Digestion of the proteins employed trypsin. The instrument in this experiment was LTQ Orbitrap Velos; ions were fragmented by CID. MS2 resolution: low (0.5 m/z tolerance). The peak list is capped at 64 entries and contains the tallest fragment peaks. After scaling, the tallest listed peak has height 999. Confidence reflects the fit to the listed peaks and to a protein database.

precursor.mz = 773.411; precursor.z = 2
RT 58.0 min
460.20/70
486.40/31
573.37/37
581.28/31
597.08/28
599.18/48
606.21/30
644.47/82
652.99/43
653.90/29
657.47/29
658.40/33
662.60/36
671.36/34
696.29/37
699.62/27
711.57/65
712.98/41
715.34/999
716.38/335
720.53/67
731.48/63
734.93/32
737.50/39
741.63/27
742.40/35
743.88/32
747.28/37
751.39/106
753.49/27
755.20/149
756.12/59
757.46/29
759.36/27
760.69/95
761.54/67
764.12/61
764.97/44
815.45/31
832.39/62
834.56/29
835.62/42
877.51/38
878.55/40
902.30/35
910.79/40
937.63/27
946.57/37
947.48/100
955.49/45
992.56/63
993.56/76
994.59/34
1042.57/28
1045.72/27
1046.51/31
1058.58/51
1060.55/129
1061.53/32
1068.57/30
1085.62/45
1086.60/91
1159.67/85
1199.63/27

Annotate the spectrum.
m/z 460.20: y4
m/z 573.37: y5 +I
m/z 644.47: y6 +A
m/z 731.48: y7 +S
m/z 832.39: y8 +T
m/z 947.48: y9 +D
m/z 1060.55: y10 +L
m/z 1159.67: y11 +V
m/z 486.40: b5
m/z 902.30: b9
m/z 1086.60: b11 +AI
m/z 1199.63: b12 +I
m/z 1042.57: y10-H2O
m/z 581.28: b6-H2O
m/z 696.29: b7-H2O
m/z 955.49: b10-H2O
m/z 1068.57: b11-H2O
m/z 1061.53: y10 isotope

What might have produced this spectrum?
ADTVVLDTSAIIDGR, probability 99%

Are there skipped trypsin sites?
Missed cleavages: none.

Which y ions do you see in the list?
y4, y5, y6, y7, y8, y9, y10 and y11.

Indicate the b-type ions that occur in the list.
b5, b9, b11 and b12.